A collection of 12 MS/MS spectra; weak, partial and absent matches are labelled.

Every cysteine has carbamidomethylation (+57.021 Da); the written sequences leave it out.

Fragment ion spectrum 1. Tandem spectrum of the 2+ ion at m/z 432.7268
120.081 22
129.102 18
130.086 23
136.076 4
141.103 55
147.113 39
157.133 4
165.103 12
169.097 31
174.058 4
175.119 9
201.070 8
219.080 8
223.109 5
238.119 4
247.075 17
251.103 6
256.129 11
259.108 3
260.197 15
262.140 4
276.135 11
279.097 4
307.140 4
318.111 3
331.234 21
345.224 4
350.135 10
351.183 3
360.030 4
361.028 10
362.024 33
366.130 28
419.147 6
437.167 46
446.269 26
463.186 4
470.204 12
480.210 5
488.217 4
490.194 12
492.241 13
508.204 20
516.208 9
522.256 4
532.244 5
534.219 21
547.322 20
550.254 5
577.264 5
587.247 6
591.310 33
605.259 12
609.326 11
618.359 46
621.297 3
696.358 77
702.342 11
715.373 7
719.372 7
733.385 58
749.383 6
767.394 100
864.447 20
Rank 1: no reliable match

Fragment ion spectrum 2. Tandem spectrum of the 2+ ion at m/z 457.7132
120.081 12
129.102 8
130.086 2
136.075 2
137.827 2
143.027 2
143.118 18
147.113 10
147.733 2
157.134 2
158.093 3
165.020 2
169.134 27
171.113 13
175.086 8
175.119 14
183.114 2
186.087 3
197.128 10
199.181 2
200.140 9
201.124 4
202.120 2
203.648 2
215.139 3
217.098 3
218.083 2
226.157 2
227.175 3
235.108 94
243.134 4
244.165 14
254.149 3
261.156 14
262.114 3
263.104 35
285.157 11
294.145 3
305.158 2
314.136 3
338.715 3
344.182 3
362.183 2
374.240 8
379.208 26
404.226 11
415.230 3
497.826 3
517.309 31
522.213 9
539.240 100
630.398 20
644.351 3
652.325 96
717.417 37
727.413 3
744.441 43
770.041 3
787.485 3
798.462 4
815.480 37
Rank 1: DFLCGFR
Assignment confidence: 60%
Also possible: something unlisted 40%
Assigned peaks:
120.081 12 F immonium
129.102 8 n/a
130.086 2 n/a
136.075 2 n/a
137.827 2 n/a
143.027 2 n/a
143.118 18 n/a
147.113 10 n/a
147.733 2 n/a
157.134 2 n/a
158.093 3 y1-NH3
165.020 2 n/a
169.134 27 n/a
171.113 13 n/a
175.086 8 n/a
175.119 14 y1
183.114 2 n/a
186.087 3 n/a
197.128 10 n/a
199.181 2 n/a
200.140 9 n/a
201.124 4 n/a
202.120 2 n/a
203.648 2 n/a
215.139 3 n/a
217.098 3 n/a
218.083 2 n/a
226.157 2 n/a
227.175 3 n/a
235.108 94 a2
243.134 4 n/a
244.165 14 n/a
254.149 3 n/a
261.156 14 n/a
262.114 3 n/a
263.104 35 b2
285.157 11 n/a
294.145 3 n/a
305.158 2 y2-NH3
314.136 3 n/a
338.715 3 n/a
344.182 3 n/a
362.183 2 y3-NH3
374.240 8 n/a
379.208 26 y3
404.226 11 n/a
415.230 3 n/a
497.826 3 n/a
517.309 31 n/a
522.213 9 y4-NH3
539.240 100 y4
630.398 20 n/a
644.351 3 n/a
652.325 96 y5
717.417 37 n/a
727.413 3 n/a
744.441 43 n/a
770.041 3 n/a
787.485 3 n/a
798.462 4 n/a
815.480 37 n/a

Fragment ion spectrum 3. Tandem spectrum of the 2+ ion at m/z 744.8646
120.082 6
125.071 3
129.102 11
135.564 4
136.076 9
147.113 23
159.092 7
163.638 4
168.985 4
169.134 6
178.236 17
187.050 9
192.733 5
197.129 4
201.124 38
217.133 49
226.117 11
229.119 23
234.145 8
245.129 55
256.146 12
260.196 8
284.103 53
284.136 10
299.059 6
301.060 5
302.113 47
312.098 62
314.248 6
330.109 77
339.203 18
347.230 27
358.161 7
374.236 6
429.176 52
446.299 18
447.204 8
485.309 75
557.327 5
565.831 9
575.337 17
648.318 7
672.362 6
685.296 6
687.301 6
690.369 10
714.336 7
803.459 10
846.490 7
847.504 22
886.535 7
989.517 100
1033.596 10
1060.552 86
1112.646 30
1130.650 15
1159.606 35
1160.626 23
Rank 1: unknown

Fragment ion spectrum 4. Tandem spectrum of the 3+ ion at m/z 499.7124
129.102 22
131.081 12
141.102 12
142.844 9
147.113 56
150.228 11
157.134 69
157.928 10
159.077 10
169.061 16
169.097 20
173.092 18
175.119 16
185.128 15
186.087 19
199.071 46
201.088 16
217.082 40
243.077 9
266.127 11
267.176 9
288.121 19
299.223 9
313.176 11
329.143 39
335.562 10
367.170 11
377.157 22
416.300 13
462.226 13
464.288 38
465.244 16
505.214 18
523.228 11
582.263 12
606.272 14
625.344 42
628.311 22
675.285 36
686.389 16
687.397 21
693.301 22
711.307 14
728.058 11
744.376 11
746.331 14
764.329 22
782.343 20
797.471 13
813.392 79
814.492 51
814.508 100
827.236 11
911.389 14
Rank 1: unknown

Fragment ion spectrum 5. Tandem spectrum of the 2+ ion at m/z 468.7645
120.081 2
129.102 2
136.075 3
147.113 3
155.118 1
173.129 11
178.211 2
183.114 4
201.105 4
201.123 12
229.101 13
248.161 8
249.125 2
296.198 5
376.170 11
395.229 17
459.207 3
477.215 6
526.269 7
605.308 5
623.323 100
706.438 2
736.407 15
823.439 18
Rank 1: LSIPMFTK
Assignment confidence: 99%
Monoisotopic mass: 935.5150 Da; Precursor mass error: -0.6 ppm
Assigned peaks:
120.081 2 F immonium
129.102 2 y1-H2O
136.075 3 n/a
147.113 3 y1
155.118 1 n/a
173.129 11 a2
178.211 2 n/a
183.114 4 b2-H2O
201.105 4 int PM-CO
201.123 12 b2
229.101 13 int PM
248.161 8 y2
249.125 2 int FT
296.198 5 b3-H2O
376.170 11 int PMF
395.229 17 y3
459.207 3 n/a
477.215 6 int PMFT
526.269 7 y4
605.308 5 y5-H2O
623.323 100 y5
706.438 2 n/a
736.407 15 y6
823.439 18 y7

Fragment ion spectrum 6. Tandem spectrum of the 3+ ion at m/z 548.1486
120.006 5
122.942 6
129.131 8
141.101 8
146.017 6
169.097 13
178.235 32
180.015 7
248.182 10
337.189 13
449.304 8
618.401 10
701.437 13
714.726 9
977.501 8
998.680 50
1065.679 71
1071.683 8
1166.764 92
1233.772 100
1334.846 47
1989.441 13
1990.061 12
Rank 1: no confident match

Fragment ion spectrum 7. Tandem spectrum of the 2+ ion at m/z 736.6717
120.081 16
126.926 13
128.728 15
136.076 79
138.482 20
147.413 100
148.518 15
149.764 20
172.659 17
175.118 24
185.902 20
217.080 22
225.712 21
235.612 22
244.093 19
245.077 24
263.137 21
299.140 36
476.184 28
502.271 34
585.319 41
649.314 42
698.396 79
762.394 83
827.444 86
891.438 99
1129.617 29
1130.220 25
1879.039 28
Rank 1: none found

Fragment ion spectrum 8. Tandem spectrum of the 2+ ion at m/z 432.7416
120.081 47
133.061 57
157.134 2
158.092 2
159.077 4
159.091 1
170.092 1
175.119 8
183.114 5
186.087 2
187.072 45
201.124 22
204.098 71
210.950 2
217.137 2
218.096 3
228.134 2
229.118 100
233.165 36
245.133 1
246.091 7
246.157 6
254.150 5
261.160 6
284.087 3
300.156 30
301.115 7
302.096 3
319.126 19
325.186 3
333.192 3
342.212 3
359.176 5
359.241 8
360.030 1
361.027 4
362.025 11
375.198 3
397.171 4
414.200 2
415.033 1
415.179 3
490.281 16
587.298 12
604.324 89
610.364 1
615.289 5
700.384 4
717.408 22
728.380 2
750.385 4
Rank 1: FLNMIAR
Assignment confidence: 98%
Monoisotopic mass: 863.4687 Da; Precursor mass error: -0.1 ppm
Assigned peaks:
120.081 47 F immonium
133.061 57 n/a
157.134 2 n/a
158.092 2 y1-NH3
159.077 4 n/a
159.091 1 n/a
170.092 1 n/a
175.119 8 y1
183.114 5 n/a
186.087 2 n/a
187.072 45 n/a
201.124 22 n/a
204.098 71 n/a
210.950 2 n/a
217.137 2 n/a
218.096 3 n/a
228.134 2 n/a
229.118 100 n/a
233.165 36 a2
245.133 1 n/a
246.091 7 n/a
246.157 6 y2
254.150 5 n/a
261.160 6 b2
284.087 3 n/a
300.156 30 n/a
301.115 7 n/a
302.096 3 n/a
319.126 19 n/a
325.186 3 n/a
333.192 3 n/a
342.212 3 y3-NH3
359.176 5 int LNM
359.241 8 y3
360.030 1 n/a
361.027 4 n/a
362.025 11 n/a
375.198 3 n/a
397.171 4 n/a
414.200 2 n/a
415.033 1 n/a
415.179 3 n/a
490.281 16 y4
587.298 12 y5-NH3
604.324 89 y5
610.364 1 n/a
615.289 5 n/a
700.384 4 y6-NH3
717.408 22 y6
728.380 2 n/a
750.385 4 n/a

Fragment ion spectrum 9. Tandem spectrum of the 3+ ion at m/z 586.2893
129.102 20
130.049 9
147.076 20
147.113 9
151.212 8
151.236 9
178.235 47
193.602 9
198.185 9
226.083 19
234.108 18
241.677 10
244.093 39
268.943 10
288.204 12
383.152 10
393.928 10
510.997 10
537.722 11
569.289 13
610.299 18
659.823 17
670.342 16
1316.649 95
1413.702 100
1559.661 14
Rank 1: unidentified

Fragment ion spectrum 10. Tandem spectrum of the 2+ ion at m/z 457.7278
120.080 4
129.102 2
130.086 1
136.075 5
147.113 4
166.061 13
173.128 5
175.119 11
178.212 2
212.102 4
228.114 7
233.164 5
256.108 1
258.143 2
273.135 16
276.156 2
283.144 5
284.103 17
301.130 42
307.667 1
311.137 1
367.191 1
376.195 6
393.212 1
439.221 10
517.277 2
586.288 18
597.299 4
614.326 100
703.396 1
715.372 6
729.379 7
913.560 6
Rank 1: none found

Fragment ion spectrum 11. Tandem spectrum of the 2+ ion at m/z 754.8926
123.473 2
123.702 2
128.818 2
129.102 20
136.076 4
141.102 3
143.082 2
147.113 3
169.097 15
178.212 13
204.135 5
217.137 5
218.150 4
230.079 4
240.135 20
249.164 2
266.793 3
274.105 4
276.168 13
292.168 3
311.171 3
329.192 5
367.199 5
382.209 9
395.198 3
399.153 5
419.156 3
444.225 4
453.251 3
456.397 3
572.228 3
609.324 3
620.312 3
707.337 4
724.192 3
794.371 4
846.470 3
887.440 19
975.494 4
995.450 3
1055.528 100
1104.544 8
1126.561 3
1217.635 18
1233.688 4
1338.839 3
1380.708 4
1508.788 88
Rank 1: KYLEEIEKEEAK
Assignment confidence: 85%
Also possible: something unlisted 15%
Monoisotopic mass: 1507.7770 Da; Precursor mass error: -4.2 ppm
Assigned peaks:
123.473 2 n/a
123.702 2 n/a
128.818 2 n/a
129.102 20 y1-H2O
136.076 4 Y immonium
141.102 3 n/a
143.082 2 n/a
147.113 3 y1
169.097 15 n/a
178.212 13 n/a
204.135 5 n/a
217.137 5 n/a
218.150 4 y2
230.079 4 n/a
240.135 20 n/a
249.164 2 n/a
266.793 3 n/a
274.105 4 n/a
276.168 13 n/a
292.168 3 b2
311.171 3 n/a
329.192 5 n/a
367.199 5 y6++
382.209 9 n/a
395.198 3 n/a
399.153 5 n/a
419.156 3 n/a
444.225 4 b7-H2O++
453.251 3 n/a
456.397 3 n/a
572.228 3 n/a
609.324 3 y10++
620.312 3 n/a
707.337 4 n/a
724.192 3 n/a
794.371 4 n/a
846.470 3 y7
887.440 19 b7-H2O
975.494 4 y8
995.450 3 n/a
1055.528 100 n/a
1104.544 8 y9
1126.561 3 n/a
1217.635 18 y10
1233.688 4 n/a
1338.839 3 n/a
1380.708 4 y11
1508.788 88 precursor

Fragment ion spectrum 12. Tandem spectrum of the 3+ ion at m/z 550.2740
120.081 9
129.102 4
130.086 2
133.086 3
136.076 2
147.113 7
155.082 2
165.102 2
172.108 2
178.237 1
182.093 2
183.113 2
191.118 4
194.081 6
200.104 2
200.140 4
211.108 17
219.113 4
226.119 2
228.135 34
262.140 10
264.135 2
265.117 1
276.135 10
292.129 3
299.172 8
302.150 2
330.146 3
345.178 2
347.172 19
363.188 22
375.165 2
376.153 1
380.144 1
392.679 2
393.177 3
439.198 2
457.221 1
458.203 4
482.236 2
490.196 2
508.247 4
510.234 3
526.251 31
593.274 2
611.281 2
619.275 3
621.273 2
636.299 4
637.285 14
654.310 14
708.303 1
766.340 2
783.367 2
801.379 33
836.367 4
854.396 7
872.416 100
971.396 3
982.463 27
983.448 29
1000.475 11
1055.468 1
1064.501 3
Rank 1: not identified

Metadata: Species listed for the study: Spodoptera frugiperda and Trichoplusia ni. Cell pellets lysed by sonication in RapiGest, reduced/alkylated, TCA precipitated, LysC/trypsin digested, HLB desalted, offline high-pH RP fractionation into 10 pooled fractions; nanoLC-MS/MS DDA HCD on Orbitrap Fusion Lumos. The enzyme used for digestion was trypsin. The peak lists were processed by MaxQuant, which moves fragments of known charge to their 1+ m/z.